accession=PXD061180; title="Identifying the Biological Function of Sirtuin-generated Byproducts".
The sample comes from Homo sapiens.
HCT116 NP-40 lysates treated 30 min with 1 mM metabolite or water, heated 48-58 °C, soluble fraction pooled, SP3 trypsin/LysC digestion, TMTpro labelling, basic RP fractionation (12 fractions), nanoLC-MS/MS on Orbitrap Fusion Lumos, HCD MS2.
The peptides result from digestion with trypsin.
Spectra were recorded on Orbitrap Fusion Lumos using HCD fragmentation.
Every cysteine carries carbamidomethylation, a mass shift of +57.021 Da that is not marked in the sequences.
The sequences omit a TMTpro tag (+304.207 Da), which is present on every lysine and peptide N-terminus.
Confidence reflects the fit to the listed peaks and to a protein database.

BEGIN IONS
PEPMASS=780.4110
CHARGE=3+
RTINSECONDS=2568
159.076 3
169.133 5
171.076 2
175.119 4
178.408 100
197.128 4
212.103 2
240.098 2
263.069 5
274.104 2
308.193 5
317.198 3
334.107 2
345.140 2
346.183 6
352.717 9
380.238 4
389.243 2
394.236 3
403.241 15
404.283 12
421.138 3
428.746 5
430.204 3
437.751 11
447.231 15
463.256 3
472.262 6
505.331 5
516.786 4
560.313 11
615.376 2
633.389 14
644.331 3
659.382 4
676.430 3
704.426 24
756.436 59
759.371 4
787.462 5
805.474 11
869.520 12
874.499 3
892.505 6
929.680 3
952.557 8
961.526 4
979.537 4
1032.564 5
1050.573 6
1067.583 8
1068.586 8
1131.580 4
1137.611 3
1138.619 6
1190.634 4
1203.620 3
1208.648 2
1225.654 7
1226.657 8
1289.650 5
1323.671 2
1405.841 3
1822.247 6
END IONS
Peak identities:
m/z 175.119: y1 +R
m/z 346.183: y3 +GN
m/z 447.231: y4 +T
m/z 560.313: y5 +I
m/z 659.382: y6 +V
m/z 756.436: y7 +P
m/z 869.520: y8 +L
m/z 1131.580: y10 +DM(ox)
m/z 1289.650: y12 +SA
m/z 404.283: b1 +V
m/z 505.331: b2 +T
m/z 633.389: b3 +Q
m/z 704.426: b4 +A
m/z 805.474: b5 +T
m/z 892.505: b6 +S
m/z 979.537: b7 +S
m/z 1050.573: b8 +A
m/z 1137.611: b9 +S
m/z 1208.648: b10 +A
m/z 1323.671: b11 +D
m/z 430.204: y4-NH3
m/z 952.557: y9-CH4SO
m/z 1067.583: y10-CH4SO
m/z 1138.619: y11-CH4SO
m/z 1225.654: y12-CH4SO
m/z 759.371: y15-NH3++
m/z 615.376: b3-H2O
m/z 787.462: b5-H2O
m/z 874.499: b6-H2O
m/z 961.526: b7-H2O
m/z 1032.564: b8-H2O
m/z 1190.634: b10-H2O
m/z 676.430: a4
m/z 159.076: int SA
m/z 169.133: int PV-CO
m/z 197.128: int PV
m/z 263.069: int DM(ox)
m/z 274.104: int SAD
m/z 334.107: int ADM(ox)
m/z 345.140: int ASAD
m/z 421.138: int SADM(ox)
m/z 1068.586: y10-CH4SO 13C
m/z 1226.657: y12-CH4SO 13C
Peptide call: VTQATSSASADM(ox)LPVITGNR [0.99]
Modified residues: oxidation on M12; Formula: C91[13C]7H168N26[15N]2O35S; Error: -0.5 ppm; Bond coverage: 18 of 19; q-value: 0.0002; Species: Homo sapiens; Precursor neutral mass: 2338.211 Da